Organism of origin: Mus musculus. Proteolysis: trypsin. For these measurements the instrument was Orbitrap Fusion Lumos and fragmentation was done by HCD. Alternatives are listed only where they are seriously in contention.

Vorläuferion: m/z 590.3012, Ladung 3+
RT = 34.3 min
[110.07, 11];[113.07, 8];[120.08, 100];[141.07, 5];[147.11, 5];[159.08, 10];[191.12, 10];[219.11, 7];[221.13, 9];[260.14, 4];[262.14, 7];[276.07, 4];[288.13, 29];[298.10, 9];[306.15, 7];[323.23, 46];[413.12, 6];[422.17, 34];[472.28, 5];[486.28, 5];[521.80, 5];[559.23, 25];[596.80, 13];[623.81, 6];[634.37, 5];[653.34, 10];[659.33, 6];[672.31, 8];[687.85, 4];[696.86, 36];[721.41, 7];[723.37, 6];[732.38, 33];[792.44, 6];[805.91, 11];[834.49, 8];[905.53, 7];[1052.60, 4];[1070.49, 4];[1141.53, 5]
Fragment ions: 596.80 [y7++], 653.34 [y8++], 696.86 [y9++], 732.38 [y10++], 805.91 [y11++], 159.08 [b2], 306.15 [b3], 687.85 [y9-H2O++], 723.37 [y10-H2O++], 141.07 [b2-H2O], 288.13 [b3-H2O], 191.12 [int FA-CO], 219.11 [int FA], 276.07 [int C[Carbamidomethyl]D], 298.10 [int HC[Carbamidomethyl]], 413.12 [int HC[Carbamidomethyl]D], 110.07 [H immonium], 120.08 [F immonium]
Putative peptide: GTFASLSELHC[Carbamidomethyl]DK[TMTpro] (confidence 0.90)
PTMs: carbamidomethylation on C11 and a TMTpro tag on K13 | Molecular formula: C70[13C]7H122N18[15N]2O25S | Theoretical neutral mass: 1767.8786 Da | Matched intensity: 59% | Bonds covered: 5 of 12 | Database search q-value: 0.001 | Measured neutral mass: 1767.882 Da